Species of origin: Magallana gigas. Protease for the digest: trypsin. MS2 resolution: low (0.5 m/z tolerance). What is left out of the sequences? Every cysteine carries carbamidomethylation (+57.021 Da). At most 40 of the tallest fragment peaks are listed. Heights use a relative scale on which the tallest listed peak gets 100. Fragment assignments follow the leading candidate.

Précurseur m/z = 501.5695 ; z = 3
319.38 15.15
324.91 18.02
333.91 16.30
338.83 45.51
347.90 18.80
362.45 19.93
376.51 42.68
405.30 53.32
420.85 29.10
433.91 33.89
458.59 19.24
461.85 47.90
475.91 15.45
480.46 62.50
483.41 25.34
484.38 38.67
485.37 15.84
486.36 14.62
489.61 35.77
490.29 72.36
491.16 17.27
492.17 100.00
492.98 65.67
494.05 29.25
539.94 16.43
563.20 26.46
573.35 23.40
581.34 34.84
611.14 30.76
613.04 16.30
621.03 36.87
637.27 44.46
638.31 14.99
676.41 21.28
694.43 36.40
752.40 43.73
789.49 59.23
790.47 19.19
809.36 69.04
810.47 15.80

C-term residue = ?
That is lysine (K).

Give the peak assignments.
490.29 y4, 637.27 y5, 319.38 y5++, 752.40 y6, 809.36 y7, 405.30 y7++, 461.85 y8++, 581.34 b5, 347.90 b6++, 433.91 b8++, 676.41 b6-H2O, 376.51 b7++ or y6++, 694.43 b6 or y12++, 491.16 y4 13C, 638.31 y5 13C, 810.47 y7 13C

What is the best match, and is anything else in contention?
1. DHQISLGDFPDMK (0.99)

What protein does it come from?
EH domain-containing protein 1 (CGI_10005813, K1PWB9), residues 345 to 357.

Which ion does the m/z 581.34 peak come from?
Peak at m/z 581.34, assigned b5: the first 5 residues (DHQIS), charge 1+.

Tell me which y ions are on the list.
y4, y5, y6, y7 and y8.